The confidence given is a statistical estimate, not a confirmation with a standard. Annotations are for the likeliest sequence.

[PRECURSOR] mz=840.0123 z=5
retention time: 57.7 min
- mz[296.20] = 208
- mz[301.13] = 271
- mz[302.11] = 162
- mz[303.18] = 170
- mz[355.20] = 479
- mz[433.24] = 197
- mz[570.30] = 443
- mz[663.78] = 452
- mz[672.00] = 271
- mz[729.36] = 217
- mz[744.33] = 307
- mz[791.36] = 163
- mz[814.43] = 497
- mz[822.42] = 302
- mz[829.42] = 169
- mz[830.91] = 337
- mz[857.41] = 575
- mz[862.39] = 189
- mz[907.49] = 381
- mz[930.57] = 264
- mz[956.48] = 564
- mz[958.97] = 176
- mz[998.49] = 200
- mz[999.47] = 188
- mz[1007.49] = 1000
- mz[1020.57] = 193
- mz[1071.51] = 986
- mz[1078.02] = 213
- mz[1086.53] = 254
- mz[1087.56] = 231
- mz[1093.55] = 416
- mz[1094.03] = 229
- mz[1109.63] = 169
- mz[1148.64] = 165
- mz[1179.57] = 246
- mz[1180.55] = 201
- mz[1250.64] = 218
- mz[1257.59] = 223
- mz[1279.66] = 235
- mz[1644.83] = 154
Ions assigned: {"296.20": "internal-PVV", "302.11": "internal-DW", "355.20": "internal-TGPV", "433.24": "y4", "570.30": "y5", "672.00": "y18(3+)", "744.33": "b7", "822.42": "y14(2+)", "829.42": "a8", "857.41": "b8", "907.49": "y8-17", "956.48": "b9", "958.97": "y17(2+)", "998.49": "y18-18(2+)", "1007.49": "y18(2+)", "1071.51": "b10", "1078.02": "y20-17(2+)", "1086.53": "y20(2+)", "1179.57": "y21(2+)", "1250.64": "y10", "1257.59": "b11"}
Possible sequences: {"SVDRDGNLVDWQTGPVVWGTPGTN[+0.9840]GQHAYYQLIHQGTK": "85%", "other": "15%"}
Mods: deamidation on N24
Elemental formula: C186H275N53O59
Matched intensity: 61%
Backbone bonds with an ion: 13 of 37
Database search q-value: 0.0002
Neutral mass: 4195.025 Da

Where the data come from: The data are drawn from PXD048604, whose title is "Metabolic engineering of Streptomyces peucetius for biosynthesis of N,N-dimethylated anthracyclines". Sample origin: Streptomyces peucetius subsp. caesius. Proteolysis: trypsin. The instrument was Q Exactive HF, and the fragmentation method was HCD.